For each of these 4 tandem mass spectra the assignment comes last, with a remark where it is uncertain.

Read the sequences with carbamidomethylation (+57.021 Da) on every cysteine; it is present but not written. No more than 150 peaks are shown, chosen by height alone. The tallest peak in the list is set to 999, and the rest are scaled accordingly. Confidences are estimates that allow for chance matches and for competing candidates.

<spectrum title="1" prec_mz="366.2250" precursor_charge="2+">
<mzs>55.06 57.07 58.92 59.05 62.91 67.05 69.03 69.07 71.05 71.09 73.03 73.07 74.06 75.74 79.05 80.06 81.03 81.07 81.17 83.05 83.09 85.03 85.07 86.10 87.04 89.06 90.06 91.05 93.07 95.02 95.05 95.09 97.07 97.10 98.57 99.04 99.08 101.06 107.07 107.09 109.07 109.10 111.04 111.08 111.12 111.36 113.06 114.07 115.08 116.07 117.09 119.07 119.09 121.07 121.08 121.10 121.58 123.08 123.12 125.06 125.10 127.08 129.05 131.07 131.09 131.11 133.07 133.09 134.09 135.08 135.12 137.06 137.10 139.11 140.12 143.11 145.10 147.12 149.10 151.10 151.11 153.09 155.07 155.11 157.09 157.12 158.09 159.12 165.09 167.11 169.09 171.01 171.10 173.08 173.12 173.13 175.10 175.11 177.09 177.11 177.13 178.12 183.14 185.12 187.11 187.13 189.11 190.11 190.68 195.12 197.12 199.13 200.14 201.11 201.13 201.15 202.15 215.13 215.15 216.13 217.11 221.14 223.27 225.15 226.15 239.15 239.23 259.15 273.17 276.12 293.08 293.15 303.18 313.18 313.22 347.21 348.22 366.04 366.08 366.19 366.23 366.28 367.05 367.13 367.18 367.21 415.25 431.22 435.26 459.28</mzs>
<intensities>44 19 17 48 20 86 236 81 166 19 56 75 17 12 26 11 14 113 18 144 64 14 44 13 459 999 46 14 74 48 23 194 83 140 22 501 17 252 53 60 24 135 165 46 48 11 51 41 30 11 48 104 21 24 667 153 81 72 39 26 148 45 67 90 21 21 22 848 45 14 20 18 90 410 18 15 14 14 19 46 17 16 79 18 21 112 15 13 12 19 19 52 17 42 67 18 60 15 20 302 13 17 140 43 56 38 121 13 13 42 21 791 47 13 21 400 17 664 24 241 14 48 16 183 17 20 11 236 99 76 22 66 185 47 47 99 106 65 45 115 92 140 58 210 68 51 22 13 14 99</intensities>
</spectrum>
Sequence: not identified

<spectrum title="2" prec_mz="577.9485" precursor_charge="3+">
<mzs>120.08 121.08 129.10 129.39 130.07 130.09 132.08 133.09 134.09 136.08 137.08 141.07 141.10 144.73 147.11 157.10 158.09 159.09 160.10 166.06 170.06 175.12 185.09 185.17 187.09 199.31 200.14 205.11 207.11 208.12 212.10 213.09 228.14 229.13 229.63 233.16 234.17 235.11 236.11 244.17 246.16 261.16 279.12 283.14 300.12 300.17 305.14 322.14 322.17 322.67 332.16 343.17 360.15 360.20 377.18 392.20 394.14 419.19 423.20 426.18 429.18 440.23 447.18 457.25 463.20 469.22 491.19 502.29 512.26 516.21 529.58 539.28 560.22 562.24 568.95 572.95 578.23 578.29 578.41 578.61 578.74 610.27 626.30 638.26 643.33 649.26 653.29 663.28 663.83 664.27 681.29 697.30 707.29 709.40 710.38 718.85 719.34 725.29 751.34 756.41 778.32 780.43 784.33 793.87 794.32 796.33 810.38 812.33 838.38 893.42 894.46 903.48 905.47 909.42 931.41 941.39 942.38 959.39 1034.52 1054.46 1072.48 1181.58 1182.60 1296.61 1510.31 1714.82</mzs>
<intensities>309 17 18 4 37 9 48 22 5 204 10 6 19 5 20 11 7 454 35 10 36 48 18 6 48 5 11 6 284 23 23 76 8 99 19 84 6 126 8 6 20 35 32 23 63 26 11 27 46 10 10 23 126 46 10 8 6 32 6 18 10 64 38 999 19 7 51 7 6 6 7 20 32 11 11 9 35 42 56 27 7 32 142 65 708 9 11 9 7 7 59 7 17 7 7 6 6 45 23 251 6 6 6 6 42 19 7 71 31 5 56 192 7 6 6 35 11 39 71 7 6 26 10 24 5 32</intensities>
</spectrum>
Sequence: no reliable match

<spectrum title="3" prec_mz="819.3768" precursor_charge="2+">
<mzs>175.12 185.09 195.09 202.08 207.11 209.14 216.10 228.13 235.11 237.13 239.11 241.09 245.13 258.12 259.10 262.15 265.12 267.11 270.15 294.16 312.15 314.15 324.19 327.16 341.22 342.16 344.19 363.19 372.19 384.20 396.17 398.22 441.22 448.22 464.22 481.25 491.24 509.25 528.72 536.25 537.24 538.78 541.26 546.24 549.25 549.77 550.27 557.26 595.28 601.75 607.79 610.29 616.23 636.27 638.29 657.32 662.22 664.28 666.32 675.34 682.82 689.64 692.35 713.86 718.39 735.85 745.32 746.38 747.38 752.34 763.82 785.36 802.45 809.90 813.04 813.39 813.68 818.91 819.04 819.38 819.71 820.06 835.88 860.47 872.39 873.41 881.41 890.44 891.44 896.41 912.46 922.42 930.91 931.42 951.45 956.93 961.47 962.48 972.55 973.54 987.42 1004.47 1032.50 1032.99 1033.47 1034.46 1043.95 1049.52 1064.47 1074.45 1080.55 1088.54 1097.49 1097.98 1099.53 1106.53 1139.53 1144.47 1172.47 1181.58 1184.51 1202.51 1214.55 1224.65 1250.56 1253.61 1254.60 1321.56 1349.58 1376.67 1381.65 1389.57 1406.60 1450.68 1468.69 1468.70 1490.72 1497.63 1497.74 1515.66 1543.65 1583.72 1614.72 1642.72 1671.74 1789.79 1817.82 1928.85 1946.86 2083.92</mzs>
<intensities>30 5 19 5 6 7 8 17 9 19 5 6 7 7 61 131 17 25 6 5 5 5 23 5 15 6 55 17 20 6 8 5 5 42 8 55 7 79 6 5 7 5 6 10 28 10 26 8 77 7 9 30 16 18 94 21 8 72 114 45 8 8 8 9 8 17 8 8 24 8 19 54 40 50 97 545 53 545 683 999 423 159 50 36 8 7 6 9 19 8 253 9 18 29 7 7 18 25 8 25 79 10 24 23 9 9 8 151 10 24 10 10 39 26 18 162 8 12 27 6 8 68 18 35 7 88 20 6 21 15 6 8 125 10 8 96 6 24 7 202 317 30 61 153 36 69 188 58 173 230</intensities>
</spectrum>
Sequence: unidentified

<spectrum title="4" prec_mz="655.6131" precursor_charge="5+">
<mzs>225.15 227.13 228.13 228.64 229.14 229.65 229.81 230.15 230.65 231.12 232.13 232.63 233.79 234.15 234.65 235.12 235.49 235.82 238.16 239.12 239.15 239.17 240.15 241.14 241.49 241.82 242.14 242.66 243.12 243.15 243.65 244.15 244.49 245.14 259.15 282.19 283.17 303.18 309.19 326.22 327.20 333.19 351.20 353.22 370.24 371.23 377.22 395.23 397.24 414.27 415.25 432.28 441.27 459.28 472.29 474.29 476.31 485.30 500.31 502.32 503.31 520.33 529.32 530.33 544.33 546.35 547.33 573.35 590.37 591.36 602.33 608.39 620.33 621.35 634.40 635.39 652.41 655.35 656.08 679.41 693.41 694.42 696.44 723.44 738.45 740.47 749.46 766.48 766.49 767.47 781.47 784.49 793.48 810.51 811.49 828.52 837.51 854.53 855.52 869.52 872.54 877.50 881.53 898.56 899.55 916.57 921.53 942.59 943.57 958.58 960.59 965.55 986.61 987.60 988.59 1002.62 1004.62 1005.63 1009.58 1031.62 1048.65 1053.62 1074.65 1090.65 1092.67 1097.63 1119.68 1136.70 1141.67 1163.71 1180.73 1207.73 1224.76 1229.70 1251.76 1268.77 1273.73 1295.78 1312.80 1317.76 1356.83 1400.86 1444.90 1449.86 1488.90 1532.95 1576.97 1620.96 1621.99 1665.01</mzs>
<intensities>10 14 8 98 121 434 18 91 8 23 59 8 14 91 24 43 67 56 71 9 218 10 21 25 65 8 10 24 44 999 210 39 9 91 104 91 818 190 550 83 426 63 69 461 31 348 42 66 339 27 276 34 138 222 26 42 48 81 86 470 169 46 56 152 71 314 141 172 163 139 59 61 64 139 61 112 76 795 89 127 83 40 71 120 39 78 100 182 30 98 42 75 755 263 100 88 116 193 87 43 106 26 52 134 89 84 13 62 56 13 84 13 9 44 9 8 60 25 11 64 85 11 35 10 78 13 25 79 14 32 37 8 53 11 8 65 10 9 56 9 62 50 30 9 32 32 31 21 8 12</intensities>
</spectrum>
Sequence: unidentified

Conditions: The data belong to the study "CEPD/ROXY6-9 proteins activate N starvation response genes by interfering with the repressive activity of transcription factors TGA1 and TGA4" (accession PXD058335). In terms of species, the sample is from Arabidopsis thaliana. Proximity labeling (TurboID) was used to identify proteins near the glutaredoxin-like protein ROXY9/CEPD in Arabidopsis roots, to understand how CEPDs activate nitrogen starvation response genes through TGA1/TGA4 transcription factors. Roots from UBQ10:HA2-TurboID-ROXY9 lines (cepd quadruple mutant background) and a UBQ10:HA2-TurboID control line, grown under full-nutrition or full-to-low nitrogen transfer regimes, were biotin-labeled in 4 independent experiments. Protease for the digest: trypsin. For these measurements the instrument was Q Exactive HF. Fragment m/z values are singly charged equivalents where a charge could be assigned, and as recorded otherwise.